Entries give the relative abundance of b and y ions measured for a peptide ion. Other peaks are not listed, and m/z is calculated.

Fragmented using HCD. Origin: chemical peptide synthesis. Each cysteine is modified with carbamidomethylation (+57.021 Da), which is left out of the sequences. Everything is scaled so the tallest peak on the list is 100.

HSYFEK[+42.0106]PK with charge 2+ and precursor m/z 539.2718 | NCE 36
147.113 19 y1
225.098 73 b2
244.166 100 y2
388.162 14 b3
414.271 35 y3
535.230 9 b4
543.314 11 y4
664.273 19 b5
690.382 19 y5
834.378 12 b6
853.445 27 y6
940.477 40 y7

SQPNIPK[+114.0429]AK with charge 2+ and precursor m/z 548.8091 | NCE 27
147.113 1 y1
216.098 41 b2
441.264 98 y7++
540.278 4 b5
557.341 33 y4
670.425 5 y5
784.468 4 y6
881.520 100 y7

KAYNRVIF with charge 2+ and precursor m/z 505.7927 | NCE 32
166.086 9 y1
200.139 5 b2
279.170 3 y2
317.177 8 b5++
363.203 2 b3
366.711 9 b6++
423.253 15 b7++
534.340 3 y4
633.347 4 b5
648.383 15 y5
732.415 6 b6
811.446 70 y6
845.499 3 b7
882.483 100 y7